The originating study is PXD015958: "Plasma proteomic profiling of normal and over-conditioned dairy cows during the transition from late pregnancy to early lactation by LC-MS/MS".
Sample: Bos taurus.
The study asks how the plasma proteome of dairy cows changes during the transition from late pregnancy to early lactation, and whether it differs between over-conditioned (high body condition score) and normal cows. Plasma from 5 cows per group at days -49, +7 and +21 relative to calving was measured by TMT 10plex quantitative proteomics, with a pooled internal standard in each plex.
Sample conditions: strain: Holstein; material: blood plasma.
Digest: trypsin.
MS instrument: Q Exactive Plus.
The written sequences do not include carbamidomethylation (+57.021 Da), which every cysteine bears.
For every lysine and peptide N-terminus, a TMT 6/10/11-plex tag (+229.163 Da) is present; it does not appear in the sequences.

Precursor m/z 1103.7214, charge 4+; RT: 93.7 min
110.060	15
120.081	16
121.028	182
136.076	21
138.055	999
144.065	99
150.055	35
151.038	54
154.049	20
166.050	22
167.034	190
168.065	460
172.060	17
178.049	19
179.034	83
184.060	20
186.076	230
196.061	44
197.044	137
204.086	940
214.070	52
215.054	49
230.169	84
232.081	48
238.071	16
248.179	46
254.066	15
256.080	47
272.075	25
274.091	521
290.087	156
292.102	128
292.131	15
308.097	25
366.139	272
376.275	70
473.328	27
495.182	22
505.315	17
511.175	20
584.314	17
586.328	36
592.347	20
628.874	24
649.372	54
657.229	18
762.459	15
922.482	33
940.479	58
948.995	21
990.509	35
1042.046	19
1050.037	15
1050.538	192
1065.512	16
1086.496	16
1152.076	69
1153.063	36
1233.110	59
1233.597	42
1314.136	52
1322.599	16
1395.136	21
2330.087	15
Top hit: NSSLCALCIGSEK carrying about 2515 Da of N-glycan of unsettled composition
Confidence in the match: 90%
Peak labels: 376.28 y1, 505.32 y2, 592.35 y3, 649.37 y4, 762.46 y5, 922.48 y6, 138.06 HexNAc fragment oxonium, 144.07 HexNAc fragment oxonium, 168.07 HexNAc-2H2O oxonium, 186.08 HexNAc-H2O oxonium, 204.09 HexNAc oxonium, 366.14 HexHexNAc oxonium, 949.00 Y0^2, 1050.54 Y1^2, 1152.08 Y2^2, 1233.11 Y3^2, 1314.14 Y4^2, 1395.14 Y5^2, 230.17 cleaved tag